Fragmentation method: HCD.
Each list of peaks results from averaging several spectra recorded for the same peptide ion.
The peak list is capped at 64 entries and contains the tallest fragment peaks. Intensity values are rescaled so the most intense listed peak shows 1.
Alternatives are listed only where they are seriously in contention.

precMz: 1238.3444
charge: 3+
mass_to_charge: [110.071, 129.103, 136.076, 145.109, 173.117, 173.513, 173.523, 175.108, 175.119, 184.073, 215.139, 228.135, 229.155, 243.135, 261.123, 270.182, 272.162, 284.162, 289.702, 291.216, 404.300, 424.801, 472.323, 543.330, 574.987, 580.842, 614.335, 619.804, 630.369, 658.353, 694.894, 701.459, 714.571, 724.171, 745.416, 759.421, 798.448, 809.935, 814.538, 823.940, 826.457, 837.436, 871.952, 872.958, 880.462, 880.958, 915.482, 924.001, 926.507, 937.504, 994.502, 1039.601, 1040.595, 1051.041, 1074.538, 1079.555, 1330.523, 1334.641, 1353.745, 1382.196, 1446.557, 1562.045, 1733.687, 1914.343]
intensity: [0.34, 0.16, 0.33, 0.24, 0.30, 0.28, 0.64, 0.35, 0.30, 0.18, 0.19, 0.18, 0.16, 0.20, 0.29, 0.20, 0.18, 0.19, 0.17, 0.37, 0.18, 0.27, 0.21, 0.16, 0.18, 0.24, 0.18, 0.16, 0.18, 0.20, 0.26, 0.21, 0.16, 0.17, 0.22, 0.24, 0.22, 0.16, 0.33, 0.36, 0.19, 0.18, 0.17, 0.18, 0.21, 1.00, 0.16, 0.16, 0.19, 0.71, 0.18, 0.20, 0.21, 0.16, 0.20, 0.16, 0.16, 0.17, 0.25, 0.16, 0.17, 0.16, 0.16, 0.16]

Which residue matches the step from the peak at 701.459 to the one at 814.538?
Gap 113.079: leucine or isoleucine (L/I), residue mass 113.084.

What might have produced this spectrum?
(+144.10)-K(+144.10)GQVLSVC(+57.02)VEEENIIPYITNVLQNPDLALR [high]

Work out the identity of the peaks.
136.08 imm. Y, 145.11 intact tag, 175.12 y1, 229.16 b2-NH3++, 472.32 y4, 580.84 b8++, 630.37 b9++, 694.89 b10++, 701.46 b4, 759.42 b11++, 798.45 y7, 814.54 b5, 823.94 b12++, 871.95 b13-H2O++, 880.96 b13++, 926.51 y8, 937.50 b14++, 1039.60 y9, 1040.60 y9 iso1, 1353.75 y12

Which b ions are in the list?
b4, b5, b8, b9, b10, b11, b12, b13 and b14.

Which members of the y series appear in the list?
y1, y4, y7, y8, y9 and y12.

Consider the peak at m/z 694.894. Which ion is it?
You are looking at b10++ at m/z 694.894, which corresponds to the first 10 residues (KGQVLSVCVE), charge 2+.